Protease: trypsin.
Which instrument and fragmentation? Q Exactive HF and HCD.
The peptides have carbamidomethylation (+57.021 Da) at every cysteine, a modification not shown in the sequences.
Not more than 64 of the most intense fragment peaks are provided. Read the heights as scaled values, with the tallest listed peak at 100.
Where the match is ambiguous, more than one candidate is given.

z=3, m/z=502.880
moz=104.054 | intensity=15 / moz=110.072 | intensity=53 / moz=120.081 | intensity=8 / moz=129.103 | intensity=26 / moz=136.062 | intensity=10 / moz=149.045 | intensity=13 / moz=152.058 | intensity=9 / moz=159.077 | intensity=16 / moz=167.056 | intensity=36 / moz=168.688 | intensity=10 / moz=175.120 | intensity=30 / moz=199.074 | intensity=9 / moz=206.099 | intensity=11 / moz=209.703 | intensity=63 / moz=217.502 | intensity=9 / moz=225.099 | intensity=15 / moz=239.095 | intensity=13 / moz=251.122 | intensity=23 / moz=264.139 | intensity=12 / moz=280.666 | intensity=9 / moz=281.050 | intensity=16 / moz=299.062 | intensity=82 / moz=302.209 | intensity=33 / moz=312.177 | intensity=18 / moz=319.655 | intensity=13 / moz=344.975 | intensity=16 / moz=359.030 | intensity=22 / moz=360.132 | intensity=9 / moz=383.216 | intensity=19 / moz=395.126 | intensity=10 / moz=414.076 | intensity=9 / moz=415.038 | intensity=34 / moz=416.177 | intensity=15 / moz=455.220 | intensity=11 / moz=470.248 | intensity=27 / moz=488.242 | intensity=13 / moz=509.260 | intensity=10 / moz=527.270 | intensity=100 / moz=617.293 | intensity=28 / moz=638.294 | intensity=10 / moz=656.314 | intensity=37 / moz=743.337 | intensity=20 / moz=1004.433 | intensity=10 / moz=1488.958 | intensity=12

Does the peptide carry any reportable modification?
No, none.

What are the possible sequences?
1. MFHSCTSEGSAHR, probability 0.99

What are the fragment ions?
104.054 imm(M) | 110.072 imm(H) | 120.081 imm(F) | 159.077 internal SA | 175.120 y1 | 225.099 internal HS | 251.122 a2 | 264.139 y5(2+) | 312.177 y2 | 319.655 y6-18(2+) | 383.216 y3 | 416.177 b3 | 470.248 y4 | 509.260 y5-18 | 527.270 y5 | 656.314 y6 | 743.337 y7 | 1004.433 y9

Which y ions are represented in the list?
y1, y2, y3, y4, y5, y6, y7 and y9.

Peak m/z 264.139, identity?
The peak at m/z 264.139 is the ion y5(2+), which here means the last 5 residues (GSAHR), charge 2+.

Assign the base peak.
The peak at m/z 527.270 is assigned to y5, which represents the last 5 residues (GSAHR), charge 1+.

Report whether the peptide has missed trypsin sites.
No missed cleavages.